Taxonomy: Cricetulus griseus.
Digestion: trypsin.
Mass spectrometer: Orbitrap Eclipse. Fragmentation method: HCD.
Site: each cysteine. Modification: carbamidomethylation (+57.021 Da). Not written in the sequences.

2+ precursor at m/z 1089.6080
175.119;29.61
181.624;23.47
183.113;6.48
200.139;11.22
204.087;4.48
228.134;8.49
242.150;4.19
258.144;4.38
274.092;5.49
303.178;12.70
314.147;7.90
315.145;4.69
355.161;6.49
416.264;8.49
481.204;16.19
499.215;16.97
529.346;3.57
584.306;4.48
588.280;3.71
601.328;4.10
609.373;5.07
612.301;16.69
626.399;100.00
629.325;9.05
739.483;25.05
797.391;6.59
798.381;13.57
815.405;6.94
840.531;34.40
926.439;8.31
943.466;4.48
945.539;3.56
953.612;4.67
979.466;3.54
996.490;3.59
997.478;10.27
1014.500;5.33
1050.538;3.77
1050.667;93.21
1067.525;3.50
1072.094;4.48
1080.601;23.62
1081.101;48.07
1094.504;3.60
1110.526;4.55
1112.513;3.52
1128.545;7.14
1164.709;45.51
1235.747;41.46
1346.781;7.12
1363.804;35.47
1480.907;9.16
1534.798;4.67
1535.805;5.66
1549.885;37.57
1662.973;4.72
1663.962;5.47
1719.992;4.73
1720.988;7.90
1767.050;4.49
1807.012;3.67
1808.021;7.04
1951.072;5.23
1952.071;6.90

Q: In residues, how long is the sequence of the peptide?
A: Residue count: 20.

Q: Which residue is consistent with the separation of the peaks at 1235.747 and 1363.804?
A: The gap comes to 128.057. The residue that fits is glutamine (Q), residue mass 128.059.

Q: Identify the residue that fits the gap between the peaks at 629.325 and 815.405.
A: The residue matching the gap of 186.080 is tryptophan (W), residue mass 186.079.

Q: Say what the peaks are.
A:
* 175.119 = y1
* 200.139 = a2
* 228.134 = b2
* 242.150 = internal LQ
* 258.144 = internal SGL
* 303.178 = y2
* 314.147 = internal QAN
* 315.145 = internal WQ
* 355.161 = b4-17
* 416.264 = y3
* 499.215 = b6-17
* 529.346 = y4
* 601.328 = a7
* 609.373 = y5-17
* 612.301 = b7-17
* 626.399 = y5
* 629.325 = b7
* 739.483 = y6
* 797.391 = b8-18
* 798.381 = b8-17
* 815.405 = b8
* 840.531 = y7
* 926.439 = b9-17
* 943.466 = b9
* 953.612 = y8
* 996.490 = b10-18
* 997.478 = b10-17
* 1014.500 = b10
* 1050.667 = y9
* 1080.601 = p-18^2+
* 1081.101 = p-17^2+
* 1110.526 = b11-18
* 1128.545 = b11
* 1164.709 = y10
* 1235.747 = y11
* 1346.781 = y12-17
* 1363.804 = y12
* 1534.798 = b15-18
* 1535.805 = b15-18 iso1
* 1549.885 = y13
* 1662.973 = y14
* 1719.992 = y15
* 1720.988 = y15 iso1
* 1807.012 = y16
* 1808.021 = y16 iso1
* 1951.072 = y18
* 1952.071 = y18 iso1

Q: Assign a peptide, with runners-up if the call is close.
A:
#1 QVGSSGLWQANPITLPLLQR [confident]